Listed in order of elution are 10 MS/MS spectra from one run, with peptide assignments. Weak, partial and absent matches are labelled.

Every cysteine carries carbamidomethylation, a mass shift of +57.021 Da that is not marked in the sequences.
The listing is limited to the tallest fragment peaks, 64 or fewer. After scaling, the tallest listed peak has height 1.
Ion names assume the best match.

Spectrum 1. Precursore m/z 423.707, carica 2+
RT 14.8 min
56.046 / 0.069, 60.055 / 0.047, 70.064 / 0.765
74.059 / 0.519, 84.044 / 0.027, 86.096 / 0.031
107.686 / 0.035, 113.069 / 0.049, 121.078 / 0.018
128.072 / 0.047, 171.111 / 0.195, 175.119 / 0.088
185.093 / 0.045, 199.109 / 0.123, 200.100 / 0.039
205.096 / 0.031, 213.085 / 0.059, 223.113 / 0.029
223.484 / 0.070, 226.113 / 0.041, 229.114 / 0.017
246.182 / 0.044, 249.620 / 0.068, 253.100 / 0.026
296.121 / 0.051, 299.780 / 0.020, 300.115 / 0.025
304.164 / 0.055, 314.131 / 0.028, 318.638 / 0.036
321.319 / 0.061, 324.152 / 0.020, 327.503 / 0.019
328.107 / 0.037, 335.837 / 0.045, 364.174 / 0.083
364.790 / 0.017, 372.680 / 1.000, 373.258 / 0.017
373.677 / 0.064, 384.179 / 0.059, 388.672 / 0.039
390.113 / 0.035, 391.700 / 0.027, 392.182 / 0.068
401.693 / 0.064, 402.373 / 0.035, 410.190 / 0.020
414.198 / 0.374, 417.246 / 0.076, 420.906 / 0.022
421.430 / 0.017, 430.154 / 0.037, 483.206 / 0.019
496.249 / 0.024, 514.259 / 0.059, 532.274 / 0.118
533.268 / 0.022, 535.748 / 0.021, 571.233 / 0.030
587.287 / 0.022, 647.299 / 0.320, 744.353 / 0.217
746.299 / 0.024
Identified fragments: 175.119 [y1] | 304.164 [y2] | 417.246 [y3] | 532.274 [y4] | 647.299 [y5] | 324.152 [y5^2] | 744.353 [y6] | 372.680 [y6^2] | 199.109 [b2] | 314.131 [b3] | 514.259 [y4-H2O] | 296.121 [b3-H2O] | 74.059 [a1] | 171.111 [a2] | 414.198 [precursor-H2O^2] | 185.093 [internal-PD-CO] | 213.085 [internal-PD] | 70.064 [P immonium] | 84.044 [E-H2O immonium] | 86.096 [L/I immonium]
Best candidate: TPDDLER via the M+1 peak
Conf.: 80%

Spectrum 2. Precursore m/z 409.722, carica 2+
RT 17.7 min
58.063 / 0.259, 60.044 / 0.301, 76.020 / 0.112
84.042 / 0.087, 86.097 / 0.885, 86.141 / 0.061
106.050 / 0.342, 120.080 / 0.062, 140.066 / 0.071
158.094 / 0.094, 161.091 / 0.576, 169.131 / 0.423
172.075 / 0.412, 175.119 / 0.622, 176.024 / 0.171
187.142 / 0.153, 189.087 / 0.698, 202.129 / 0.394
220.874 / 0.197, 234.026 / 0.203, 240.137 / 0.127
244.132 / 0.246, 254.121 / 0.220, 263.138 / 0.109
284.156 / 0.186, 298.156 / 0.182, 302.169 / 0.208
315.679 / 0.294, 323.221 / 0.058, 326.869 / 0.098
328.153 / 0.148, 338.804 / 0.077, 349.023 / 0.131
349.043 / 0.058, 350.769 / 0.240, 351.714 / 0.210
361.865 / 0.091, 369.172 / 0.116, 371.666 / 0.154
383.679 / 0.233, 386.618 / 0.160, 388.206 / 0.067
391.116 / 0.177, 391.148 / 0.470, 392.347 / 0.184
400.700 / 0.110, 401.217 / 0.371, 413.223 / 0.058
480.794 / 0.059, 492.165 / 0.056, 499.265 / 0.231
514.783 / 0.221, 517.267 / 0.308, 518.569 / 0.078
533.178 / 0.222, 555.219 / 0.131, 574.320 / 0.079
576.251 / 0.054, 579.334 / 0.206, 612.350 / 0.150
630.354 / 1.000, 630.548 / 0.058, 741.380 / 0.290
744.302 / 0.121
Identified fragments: none
Best candidate: not identified

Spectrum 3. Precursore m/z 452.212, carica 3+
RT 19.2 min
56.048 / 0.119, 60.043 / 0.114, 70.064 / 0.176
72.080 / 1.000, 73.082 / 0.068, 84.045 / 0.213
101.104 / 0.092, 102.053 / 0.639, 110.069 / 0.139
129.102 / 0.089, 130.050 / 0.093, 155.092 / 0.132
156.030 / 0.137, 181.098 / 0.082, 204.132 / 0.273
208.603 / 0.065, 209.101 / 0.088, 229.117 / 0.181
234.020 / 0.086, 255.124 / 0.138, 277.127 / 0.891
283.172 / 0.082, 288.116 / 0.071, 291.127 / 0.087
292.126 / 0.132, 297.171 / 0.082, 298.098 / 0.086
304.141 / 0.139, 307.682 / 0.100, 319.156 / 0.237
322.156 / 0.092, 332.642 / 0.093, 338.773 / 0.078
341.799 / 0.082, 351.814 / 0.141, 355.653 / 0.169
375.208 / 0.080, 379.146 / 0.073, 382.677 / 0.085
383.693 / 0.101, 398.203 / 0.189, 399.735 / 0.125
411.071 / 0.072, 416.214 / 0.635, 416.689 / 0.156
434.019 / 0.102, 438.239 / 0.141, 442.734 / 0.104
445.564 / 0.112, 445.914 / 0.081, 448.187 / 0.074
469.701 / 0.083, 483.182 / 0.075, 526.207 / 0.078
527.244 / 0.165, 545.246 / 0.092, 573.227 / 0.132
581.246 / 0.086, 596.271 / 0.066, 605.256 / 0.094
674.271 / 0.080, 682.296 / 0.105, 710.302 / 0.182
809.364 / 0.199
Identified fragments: none
Best candidate: no confident match

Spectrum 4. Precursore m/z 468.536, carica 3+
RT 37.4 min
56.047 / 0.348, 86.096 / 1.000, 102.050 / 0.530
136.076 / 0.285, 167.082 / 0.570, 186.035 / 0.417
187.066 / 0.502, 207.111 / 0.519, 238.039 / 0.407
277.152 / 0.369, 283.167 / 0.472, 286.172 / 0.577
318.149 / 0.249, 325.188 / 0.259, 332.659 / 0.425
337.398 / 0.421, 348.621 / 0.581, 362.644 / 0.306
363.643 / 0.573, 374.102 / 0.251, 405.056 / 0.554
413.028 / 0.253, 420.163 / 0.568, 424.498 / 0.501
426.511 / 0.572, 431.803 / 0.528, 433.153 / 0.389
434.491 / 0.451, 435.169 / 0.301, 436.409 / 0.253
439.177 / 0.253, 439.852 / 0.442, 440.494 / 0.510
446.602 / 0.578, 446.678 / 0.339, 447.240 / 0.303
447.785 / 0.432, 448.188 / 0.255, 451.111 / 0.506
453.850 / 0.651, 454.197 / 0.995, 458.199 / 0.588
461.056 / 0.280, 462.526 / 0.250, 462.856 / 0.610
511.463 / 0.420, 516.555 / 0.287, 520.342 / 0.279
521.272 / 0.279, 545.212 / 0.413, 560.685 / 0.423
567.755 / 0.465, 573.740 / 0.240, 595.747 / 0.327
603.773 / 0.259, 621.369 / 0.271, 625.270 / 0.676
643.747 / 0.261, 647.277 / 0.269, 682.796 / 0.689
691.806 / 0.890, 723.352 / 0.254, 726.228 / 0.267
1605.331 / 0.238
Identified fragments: none
Best candidate: no confident match

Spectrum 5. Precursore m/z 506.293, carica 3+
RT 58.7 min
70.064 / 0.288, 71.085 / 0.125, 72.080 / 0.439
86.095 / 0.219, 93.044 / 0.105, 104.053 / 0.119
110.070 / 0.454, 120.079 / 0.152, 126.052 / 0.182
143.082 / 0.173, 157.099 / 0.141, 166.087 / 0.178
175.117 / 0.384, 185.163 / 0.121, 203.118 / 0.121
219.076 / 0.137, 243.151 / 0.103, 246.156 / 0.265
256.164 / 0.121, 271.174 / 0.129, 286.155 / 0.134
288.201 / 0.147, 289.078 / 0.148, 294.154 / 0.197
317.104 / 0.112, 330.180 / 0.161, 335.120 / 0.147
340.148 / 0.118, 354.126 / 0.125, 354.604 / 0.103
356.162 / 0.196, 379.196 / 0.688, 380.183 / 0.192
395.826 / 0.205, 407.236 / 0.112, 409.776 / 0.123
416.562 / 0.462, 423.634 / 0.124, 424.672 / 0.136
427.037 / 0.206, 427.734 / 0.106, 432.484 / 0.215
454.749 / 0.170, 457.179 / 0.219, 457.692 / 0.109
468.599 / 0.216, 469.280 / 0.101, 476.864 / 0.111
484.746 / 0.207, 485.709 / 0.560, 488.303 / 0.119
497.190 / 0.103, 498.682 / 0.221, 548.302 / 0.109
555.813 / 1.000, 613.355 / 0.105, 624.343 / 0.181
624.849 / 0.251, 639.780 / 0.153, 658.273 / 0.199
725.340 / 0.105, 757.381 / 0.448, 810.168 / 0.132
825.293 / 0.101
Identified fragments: 175.117 [y1] | 613.355 [y5] | 555.813 [y9^2] | 624.343 [y10^2] | 416.562 [y10^3] | 407.236 [b4] | 294.154 [internal-GVH] | 70.064 [P immonium] | 72.080 [V immonium] | 86.095 [L/I immonium] | 104.053 [M immonium] | 110.070 [H immonium] | 120.079 [F immonium] | 624.849 [y10^2+i]
Best candidate: LGVHPMLRPFPPR
Conf.: 90%
PTMs: none
Intensity explained: 33%
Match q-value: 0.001

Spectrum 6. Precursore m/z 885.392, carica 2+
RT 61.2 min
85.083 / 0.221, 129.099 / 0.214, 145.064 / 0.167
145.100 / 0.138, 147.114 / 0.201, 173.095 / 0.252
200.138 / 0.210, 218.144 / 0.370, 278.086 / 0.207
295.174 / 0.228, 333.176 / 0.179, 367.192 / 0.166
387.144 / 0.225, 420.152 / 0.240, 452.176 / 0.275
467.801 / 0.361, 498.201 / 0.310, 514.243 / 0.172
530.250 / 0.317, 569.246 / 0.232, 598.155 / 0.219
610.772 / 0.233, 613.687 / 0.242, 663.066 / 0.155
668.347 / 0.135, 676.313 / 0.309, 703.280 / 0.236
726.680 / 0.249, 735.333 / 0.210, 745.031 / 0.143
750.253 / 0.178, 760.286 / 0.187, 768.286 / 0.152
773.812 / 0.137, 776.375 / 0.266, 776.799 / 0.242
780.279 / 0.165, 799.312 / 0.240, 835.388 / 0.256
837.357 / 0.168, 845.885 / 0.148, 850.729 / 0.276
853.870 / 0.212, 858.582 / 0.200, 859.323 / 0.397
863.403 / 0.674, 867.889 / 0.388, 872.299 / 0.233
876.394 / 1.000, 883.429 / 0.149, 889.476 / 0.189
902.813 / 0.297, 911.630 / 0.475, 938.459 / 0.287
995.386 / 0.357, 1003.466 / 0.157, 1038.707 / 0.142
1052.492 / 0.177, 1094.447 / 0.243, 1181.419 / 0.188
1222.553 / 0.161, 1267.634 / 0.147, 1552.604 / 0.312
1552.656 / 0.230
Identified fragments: none
Best candidate: no confident match

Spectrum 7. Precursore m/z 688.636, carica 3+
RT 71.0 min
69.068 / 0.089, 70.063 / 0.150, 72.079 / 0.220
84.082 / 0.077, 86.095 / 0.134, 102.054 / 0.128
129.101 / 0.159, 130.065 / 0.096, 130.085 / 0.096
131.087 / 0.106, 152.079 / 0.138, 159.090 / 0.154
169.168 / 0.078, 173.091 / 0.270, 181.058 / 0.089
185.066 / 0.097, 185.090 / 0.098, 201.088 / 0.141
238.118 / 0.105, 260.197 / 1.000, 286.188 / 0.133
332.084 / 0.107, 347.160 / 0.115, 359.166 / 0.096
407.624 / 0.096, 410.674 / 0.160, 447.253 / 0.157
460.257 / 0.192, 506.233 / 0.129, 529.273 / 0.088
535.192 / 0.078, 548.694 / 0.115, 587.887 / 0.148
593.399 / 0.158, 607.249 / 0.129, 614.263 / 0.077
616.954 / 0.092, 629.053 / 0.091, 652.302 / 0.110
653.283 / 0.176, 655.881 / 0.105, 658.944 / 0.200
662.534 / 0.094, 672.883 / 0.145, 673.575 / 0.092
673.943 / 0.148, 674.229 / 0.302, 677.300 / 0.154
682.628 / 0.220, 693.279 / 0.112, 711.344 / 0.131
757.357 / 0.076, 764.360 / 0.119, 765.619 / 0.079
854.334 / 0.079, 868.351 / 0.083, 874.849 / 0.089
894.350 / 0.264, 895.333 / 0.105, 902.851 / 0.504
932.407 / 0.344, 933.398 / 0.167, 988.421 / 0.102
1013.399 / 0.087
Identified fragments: none
Best candidate: no reliable match

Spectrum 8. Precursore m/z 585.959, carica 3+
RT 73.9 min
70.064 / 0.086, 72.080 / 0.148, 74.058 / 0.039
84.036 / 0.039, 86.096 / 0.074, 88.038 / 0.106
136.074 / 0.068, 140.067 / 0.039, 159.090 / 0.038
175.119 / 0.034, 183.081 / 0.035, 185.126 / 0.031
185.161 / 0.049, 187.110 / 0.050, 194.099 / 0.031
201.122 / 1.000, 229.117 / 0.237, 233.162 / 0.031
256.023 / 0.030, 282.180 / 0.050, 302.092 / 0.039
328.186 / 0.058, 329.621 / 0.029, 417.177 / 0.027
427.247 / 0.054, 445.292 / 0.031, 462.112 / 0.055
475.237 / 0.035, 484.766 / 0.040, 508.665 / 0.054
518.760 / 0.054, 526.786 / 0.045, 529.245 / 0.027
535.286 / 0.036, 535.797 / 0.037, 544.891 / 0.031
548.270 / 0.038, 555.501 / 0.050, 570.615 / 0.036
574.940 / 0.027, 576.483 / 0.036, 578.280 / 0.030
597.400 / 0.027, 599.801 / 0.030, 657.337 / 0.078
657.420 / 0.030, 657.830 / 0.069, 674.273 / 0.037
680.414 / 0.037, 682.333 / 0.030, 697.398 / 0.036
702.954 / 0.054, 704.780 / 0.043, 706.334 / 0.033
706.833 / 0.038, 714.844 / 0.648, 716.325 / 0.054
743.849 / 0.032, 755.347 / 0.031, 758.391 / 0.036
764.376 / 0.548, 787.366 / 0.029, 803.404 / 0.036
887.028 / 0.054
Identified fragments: 175.119 [y1] | 697.398 [y5] | 484.766 [y7^2] | 535.286 [y8^2] | 657.337 [y10^2] | 714.844 [y11^2] | 764.376 [y12^2] | 229.117 [b2] | 328.186 [b3] | 526.786 [y8-NH3^2] | 706.334 [y11-NH3^2] | 88.038 [a1] | 201.122 [a2] | 72.080 [V immonium] | 86.096 [L/I immonium] | 136.074 [Y immonium] | 706.833 [y11-NH3^2+i]
Best candidate: DLVDDETDRYFLVR
Conf.: 90%
PTMs: none
Intensity explained: 63%
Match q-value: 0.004
Species: Haloferax mediterranei

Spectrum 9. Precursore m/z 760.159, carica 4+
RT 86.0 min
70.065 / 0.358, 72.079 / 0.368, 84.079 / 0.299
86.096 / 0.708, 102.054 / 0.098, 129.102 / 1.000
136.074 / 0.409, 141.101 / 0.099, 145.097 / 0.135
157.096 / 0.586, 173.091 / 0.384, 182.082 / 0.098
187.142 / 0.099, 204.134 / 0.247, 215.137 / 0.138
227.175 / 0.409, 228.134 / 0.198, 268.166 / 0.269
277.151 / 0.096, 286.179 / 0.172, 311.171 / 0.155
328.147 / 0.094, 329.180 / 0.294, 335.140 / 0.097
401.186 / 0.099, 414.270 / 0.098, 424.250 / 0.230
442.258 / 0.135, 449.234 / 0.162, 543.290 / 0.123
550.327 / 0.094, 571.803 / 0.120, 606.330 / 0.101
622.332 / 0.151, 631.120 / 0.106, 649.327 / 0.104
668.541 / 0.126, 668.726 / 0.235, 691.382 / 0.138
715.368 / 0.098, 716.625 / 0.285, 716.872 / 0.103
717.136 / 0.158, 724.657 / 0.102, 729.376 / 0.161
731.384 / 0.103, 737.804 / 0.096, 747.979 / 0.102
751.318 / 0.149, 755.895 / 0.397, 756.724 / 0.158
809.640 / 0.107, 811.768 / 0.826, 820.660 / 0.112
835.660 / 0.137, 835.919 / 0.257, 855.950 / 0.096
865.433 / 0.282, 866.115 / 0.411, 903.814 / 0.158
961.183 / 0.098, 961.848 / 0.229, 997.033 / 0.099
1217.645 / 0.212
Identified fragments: 204.134 [y2] | 729.376 [y7] | 543.290 [y10^2] | 571.803 [y11^2] | 622.332 [y12^2] | 715.368 [y14^2] | 997.033 [y19^2] | 811.768 [y23^3] | 866.115 [y24^3] | 903.814 [y25^3] | 961.183 [y27^3] | 157.096 [b2] | 228.134 [b3] | 329.180 [b4] | 442.258 [b5] | 311.171 [b4-H2O] | 424.250 [b5-H2O] | 129.102 [a2] | 414.270 [a5] | 755.895 [precursor-NH3^4] | 145.097 [internal-AT-CO] | 173.091 [internal-AT] | 187.142 [internal-TL-CO] | 215.137 [internal-TL] | 277.151 [internal-LY] | 328.147 [internal-PET] | 70.065 [P immonium] | 72.079 [V immonium] | 84.079 [K-NH3 immonium] | 86.096 [L/I immonium] | 102.054 [E immonium] | 136.074 [Y immonium]
Best candidate: GVATLYPETIHIVTLADTGVEKPADLEGK
Conf.: 90%
PTMs: none
Intensity explained: 64%
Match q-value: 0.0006
Species: Haloferax mediterranei

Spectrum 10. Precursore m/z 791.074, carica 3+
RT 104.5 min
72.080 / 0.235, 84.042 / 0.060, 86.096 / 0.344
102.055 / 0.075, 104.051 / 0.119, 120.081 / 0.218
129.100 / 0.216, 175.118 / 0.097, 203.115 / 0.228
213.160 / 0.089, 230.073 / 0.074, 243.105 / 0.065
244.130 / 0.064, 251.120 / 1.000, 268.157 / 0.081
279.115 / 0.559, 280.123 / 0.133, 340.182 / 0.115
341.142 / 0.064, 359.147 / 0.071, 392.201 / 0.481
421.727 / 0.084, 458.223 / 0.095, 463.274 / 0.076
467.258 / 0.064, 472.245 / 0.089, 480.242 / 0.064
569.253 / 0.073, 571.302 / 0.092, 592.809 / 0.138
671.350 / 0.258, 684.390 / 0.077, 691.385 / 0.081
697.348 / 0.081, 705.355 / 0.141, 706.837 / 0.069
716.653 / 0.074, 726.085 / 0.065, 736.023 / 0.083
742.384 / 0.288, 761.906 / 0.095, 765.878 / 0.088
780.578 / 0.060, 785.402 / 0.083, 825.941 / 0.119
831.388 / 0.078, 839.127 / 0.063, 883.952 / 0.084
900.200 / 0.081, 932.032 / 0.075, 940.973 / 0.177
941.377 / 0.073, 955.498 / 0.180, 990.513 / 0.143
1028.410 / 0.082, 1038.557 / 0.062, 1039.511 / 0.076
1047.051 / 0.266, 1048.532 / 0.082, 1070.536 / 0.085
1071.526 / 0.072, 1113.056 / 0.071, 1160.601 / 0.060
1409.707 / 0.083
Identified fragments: 175.118 [y1] | 671.350 [y5] | 742.384 [y6] | 955.498 [y8] | 1070.536 [y9] | 1409.707 [y12] | 705.355 [y12^2] | 761.906 [y13^2] | 825.941 [y14^2] | 940.973 [y16^2] | 990.513 [y17^2] | 1047.051 [y18^2] | 279.115 [b2] | 392.201 [b3] | 765.878 [b13^2] | 251.120 [a2] | 785.402 [precursor-NH3^3] | 213.160 [internal-LV] | 244.130 [internal-DK] | 458.223 [internal-VDDK] | 569.253 [internal-PELDN] | 72.080 [V immonium] | 86.096 [L/I immonium] | 102.055 [E immonium] | 104.051 [M immonium] | 120.081 [F immonium]
Best candidate: FMLVDDKLPELDNVASYVFR
Conf.: 99%
PTMs: none
Intensity explained: 63%
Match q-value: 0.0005
Species: Haloferax mediterranei

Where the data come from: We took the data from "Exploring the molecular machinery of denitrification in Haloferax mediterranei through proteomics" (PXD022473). The material is from Haloferax mediterranei ATCC 33500. Sample details: strain: R-4 (ATCC 33500); material: membrane fraction (detergent micelles); genotype: wild type; treatment: anaerobic with 50 mM nitrate (denitrifying); time: 6 days anaerobic incubation; medium: 20% salt water with 0.5% yeast extract; extract: Triton X-100 solubilised membrane proteins; method: reversed-phase peptide LC, positive ESI QTOF, Auto MS/MS. Proteolysis was carried out with trypsin. Ions fragmented via CID.